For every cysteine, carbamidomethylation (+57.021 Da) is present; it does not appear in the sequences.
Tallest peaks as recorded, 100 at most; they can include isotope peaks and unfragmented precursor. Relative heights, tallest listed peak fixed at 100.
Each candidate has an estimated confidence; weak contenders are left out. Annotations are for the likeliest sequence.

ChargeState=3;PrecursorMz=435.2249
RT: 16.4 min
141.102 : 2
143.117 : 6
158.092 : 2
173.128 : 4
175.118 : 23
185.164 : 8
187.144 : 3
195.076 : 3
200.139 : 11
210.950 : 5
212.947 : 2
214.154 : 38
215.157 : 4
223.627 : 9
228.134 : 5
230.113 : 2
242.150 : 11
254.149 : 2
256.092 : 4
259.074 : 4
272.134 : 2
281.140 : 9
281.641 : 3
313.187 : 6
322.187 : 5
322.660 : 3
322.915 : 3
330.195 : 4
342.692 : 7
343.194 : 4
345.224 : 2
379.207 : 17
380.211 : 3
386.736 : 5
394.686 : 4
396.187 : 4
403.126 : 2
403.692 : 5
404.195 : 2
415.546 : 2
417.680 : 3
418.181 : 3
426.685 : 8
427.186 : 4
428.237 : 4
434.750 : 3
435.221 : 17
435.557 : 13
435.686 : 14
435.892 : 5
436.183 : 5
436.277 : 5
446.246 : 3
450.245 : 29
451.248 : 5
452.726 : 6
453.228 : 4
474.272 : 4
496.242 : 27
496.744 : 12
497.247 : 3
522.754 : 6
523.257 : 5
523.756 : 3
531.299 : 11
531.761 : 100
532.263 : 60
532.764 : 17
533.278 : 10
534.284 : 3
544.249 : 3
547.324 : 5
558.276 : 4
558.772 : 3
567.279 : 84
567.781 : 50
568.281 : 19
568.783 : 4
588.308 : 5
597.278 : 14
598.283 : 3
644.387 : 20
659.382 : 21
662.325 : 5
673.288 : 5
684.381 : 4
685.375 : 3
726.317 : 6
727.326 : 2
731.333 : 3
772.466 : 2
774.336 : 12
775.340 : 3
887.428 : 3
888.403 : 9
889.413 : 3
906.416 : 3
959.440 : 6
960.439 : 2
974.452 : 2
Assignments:
y1 +R	175.118
y3 +RD	446.246
y3^2	223.627
y4^2 +D	281.140
y6^2 +TE	396.187
y7^2 +L	452.726
y8^2 +S	496.242
y9^2 +A	531.761
y10^2 +A	567.279
b2 +[Acetyl]-KA	242.150
b3 +A	313.187
y1-NH3	158.092
y2-H2O	272.134
y3-H2O	428.237
y4-NH3	544.249
y5-NH3	673.288
y6-NH3	774.336
y8-NH3	974.452
y9-H2O^2	522.754
y10-H2O^2	558.276
a1	143.117
a2	214.154
precursor^3	435.221
internal-AAS	230.113
internal-AASL	343.194
a2 13C	215.157
y4^2 13C	281.641
precursor^3 13C	435.557
precursor^3 13C2	435.892
y7^2 13C	453.228
y8^2 13C	496.744
y8^2 13C2	497.247
y9-H2O^2 13C	523.257
y9-H2O^2 13C2	523.756
y9^2 13C	532.263
y9^2 13C2	532.764
y10-H2O^2 13C	558.772
y10^2 13C	567.781
y10^2 13C2	568.281
y10^2 13C3	568.783
y6-NH3 13C	775.340
Proposed peptide: [Acetyl]-KAASLTEDRDR, very likely
Chemical formula: C52H90N18O21 | Bonds covered: 8 of 10 | Protein: Eukaryotic translation initiation factor 4 gamma 1 (EIF4G1, Q04637) | Protein positions: 1206-1216 | Neutral mass: 1302.653 Da | Order not shown by the fragments: T6-E7, R9-D10

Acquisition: The sample material stems from Homo sapiens. The sample: run type: fraction series; strain: Jurkat; material: cell lysate; extract: ubiquitinated peptides (COFRADIC enrichment); method: Q Exactive. The peptides result from digestion with trypsin. Precursor fragmentation: HCD.